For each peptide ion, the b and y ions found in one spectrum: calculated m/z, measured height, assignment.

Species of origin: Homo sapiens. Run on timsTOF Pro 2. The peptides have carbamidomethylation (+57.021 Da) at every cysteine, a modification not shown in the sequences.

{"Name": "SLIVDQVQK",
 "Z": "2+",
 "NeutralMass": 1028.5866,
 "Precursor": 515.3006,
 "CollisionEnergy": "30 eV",
 "data": [[275.171, 54, "y2"], [314.207, 22, "b3"], [374.240, 74, "y3"], [413.276, 11, "b4"], [502.298, 26, "y4"], [617.325, 37, "y5"], [656.361, 6, "b6"], [716.394, 100, "y6"], [755.430, 14, "b7"], [829.478, 71, "y7"], [883.488, 17, "b8"], [942.562, 13, "y8"]]}

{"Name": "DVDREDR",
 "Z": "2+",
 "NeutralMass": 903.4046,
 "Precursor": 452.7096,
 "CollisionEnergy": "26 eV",
 "data": [[290.146, 86, "y2"], [330.130, 25, "b3"], [419.188, 45, "y3"], [486.231, 25, "b4"], [615.273, 50, "b5"], [690.317, 13, "y5"], [730.300, 100, "b6"]]}

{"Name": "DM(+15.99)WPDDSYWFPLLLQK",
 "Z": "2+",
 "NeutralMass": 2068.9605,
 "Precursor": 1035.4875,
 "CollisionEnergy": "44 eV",
 "data": [[263.070, 59, "b2"], [275.171, 36, "y2"], [388.255, 53, "y3"], [449.149, 100, "b3"], [501.340, 46, "y4"], [546.202, 9, "b4"], [711.476, 39, "y6"], [776.256, 22, "b6"], [858.545, 42, "y7"], [863.288, 35, "b7"], [1044.624, 28, "y8"]]}